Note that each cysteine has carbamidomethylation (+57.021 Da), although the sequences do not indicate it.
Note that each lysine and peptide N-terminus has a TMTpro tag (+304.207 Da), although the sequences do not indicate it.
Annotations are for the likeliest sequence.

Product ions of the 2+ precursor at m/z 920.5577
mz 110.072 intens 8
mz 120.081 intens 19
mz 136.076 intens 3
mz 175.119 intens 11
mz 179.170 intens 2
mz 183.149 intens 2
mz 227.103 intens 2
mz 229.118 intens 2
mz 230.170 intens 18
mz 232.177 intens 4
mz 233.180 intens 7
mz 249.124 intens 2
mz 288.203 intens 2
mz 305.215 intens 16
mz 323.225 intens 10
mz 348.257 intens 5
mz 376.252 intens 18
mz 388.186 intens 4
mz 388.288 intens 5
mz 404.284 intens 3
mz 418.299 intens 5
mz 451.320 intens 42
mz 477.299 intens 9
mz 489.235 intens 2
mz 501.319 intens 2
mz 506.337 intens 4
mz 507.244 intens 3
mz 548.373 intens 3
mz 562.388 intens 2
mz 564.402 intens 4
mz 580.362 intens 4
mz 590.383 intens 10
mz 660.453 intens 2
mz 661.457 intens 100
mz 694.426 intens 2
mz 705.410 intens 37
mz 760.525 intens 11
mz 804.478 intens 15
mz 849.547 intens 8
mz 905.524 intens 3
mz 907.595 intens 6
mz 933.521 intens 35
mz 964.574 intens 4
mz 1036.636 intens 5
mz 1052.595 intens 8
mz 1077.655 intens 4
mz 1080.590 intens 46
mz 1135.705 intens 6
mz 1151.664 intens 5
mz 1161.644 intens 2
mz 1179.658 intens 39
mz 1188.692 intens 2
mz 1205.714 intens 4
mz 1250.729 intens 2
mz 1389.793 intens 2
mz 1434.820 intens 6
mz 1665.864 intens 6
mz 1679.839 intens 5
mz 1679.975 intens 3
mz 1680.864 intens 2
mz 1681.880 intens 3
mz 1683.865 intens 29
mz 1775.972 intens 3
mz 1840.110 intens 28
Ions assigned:
y3	661.457
b7	1080.590
y1	451.320
b8	1179.658
b4	705.410
b6	933.521
p	1840.110
imm(F)	120.081
b1	376.252
whole tag	305.215
b5	804.478
y4	760.525
b3	590.383
b2	477.299
a7	1052.595
y5	907.595
y7	1135.705
y6	1036.636
a1	348.257
a8	1151.664
y2	564.402
a6	905.524
internal LD	229.118
a3	562.388
y8	1250.729
b8-H2O	1161.644
b10	1389.793
Proposed peptide: ATLDVEFVPLK (confidence 99%)
Monoisotopic mass: 1839.1003 Da
Precursor mass error: +0.3 ppm
Matched intensity: 72%
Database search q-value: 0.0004
Source protein: CDKN2A-interacting protein (CDKN2AIP, A0A9F2NH22)
Protein positions: 351-361
Organism: Python bivittatus
Observed mass: 1839.101 Da
Order not fixed by the main ion series: none

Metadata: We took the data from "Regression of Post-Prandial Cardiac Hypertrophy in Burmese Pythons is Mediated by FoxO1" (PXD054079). The sample was obtained from Python bivittatus. Recorded for this sample: material: heart ventricle tissue; mixed: pooled feeding timepoints (TMT multiplex). The enzyme used for digestion was trypsin. The experiment used Q Exactive HF-X as its mass spectrometer. Note that fragments of known charge are reported as if singly charged.